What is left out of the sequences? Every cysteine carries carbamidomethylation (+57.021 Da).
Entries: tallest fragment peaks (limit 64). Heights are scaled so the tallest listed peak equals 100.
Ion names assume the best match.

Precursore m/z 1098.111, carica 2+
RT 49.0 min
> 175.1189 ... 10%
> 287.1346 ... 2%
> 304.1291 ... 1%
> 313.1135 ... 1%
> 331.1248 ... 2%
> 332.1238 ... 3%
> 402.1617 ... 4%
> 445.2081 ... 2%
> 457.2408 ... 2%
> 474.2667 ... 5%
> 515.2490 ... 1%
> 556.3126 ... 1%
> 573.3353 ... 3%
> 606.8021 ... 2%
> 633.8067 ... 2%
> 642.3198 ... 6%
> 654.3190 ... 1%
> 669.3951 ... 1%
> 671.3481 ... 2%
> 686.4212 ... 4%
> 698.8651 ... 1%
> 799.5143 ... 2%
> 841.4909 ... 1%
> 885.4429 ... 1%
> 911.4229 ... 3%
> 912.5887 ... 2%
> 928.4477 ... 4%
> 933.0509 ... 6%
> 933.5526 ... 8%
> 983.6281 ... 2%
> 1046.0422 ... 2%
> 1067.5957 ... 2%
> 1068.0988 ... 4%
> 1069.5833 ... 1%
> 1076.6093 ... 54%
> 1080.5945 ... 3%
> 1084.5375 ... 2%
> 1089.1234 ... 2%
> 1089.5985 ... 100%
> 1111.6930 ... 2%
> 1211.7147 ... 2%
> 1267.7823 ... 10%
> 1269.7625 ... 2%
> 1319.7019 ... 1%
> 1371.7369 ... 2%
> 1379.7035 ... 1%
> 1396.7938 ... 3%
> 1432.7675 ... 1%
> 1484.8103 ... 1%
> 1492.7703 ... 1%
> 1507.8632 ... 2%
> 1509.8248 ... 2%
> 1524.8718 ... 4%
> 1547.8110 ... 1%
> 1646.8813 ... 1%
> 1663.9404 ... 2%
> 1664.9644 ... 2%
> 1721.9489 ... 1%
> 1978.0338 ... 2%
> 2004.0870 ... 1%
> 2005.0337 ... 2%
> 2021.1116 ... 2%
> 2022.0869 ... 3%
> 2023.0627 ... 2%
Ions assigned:
1089.5985 parent-NH3++
175.1189 y_1
1267.7823 y_12
933.5526 y_17++ isotope
933.0509 y_17++
642.3198 b_12++
474.2667 y_4
1524.8718 y_14
928.4477 b_8
402.1617 b_4
686.4212 y_6
911.4229 b_8-NH3
573.3353 y_5
1111.6930 y_10
912.5887 y_8
2021.1116 b_19
457.2408 y_4-NH3
331.1248 b_3
671.3481 b_6
983.6281 y_9
1507.8632 y_14-NH3
287.1346 y_2-NH3
1084.5375 b_10
606.8021 b_11++
633.8067 b_12-NH3++
1663.9404 y_15-NH3
669.3951 y_6-NH3
698.8651 b_13++
654.3190 b_6-NH3
2004.0870 b_19-NH3
1492.7703 b_14-NH3
1379.7035 b_13-NH3
1721.9489 b_16
313.1135 b_3-H2O
515.2490 b_5
556.3126 y_5-NH3
Top hit: (+43.01)-ASEALRQEGVQALILVGLER (prob. 0.85) / anything else (prob. 0.15)
Mods: carbamylation on the N-terminus
Molecular formula: C94H163N29O31
Monoisotopic mass: 2194.2070 Da
Matched intensity: 66%
Precursor neutral mass: 2194.207 Da
Order not fixed by the main ion series: A1-E3, Q7-E8, G9-V10, G17-E19

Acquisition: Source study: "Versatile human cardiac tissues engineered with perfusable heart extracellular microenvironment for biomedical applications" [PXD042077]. The sample material stems from Sus scrofa domesticus. Experimental condition: material: decellularized heart extracellular matrix hydrogel. Digestion: trypsin. Instrument = Q Exactive HF; fragmentation = HCD.